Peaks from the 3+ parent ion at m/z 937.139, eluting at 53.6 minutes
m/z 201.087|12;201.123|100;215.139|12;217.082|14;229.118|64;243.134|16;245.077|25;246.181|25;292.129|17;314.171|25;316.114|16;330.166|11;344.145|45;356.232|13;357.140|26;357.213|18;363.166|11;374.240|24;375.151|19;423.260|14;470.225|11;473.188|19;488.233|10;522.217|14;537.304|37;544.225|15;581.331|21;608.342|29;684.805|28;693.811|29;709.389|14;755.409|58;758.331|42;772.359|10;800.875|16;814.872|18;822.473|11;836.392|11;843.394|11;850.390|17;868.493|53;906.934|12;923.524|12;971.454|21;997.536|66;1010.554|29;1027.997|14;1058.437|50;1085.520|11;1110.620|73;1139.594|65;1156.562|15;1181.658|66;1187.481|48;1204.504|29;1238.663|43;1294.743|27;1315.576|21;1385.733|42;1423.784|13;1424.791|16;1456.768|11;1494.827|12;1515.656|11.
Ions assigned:
- 246.181: y2
- 374.240: y3
- 537.304: y4
- 608.342: y5
- 755.409: y6
- 868.493: y7
- 997.536: y8
- 1110.620: y9
- 1181.658: y10
- 1294.743: y11
- 1423.784: y12
- 1494.827: y13
- 229.118: b2
- 344.145: b3
- 473.188: b4
- 544.225: b5
- 356.232: y3-H2O
- 357.213: y3-NH3
- 201.123: a2
- 201.087: int(EA)
- 215.139: int(EL-CO)
- 217.082: int(DE-CO)
- 243.134: int(EL)
- 245.077: int(DE)
- 292.129: int(YQ)
- 314.171: int(AEL)
- 316.114: int(DEA)
- 363.166: int(AYQ)
- 1424.791: y12+i
Candidate: DLDEAAEKGD(me)EKAELALEIFAYQVK (confidence 50%) or DLDEAAEKGDE(me)KAELALEIFAYQVK (confidence 25%) or DLDEAAEK(me)GDEKAELALEIFAYQVK (confidence 5%) or DLDEAAEKGDEK(me)AELALEIFAYQVK (confidence 5%)
Protein: Acetate kinase (ackA, L7VPA4) | Taxon: Thermoclostridium stercorarium | Observed mass: 2808.395 Da

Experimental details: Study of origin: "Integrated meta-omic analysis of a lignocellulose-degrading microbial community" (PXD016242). Digestion was done with trypsin. Instrument: Q Exactive, HCD.